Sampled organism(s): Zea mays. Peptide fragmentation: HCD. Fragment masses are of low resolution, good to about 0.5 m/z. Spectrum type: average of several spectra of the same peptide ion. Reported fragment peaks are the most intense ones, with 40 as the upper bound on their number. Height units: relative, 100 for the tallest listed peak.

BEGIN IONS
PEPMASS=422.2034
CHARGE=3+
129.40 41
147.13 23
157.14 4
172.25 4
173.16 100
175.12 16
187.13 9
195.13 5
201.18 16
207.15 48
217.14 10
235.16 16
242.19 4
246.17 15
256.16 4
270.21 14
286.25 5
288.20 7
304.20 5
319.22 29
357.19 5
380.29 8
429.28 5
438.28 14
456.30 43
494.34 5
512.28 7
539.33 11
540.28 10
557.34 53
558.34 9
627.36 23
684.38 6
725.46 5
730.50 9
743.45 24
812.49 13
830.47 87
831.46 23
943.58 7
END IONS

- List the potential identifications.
  - FSSISWTHDGK (near certain)

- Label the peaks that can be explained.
    147.13 y1
  319.22 y3
  456.30 y4
  557.34 y5
  743.45 y6
  830.47 y7
  943.58 y8
  235.16 b2
  187.13 y2-NH3
  438.28 y4-H2O
  539.33 y5-H2O
  270.21 y5-H2O²⁺
  725.46 y6-H2O
  217.14 b2-H2O
  304.20 b3-H2O
  207.15 a2
  558.34 y5+i
  831.46 y7+i

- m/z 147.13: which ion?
  m/z 147.13: y1, the last residue (K), charge 1+.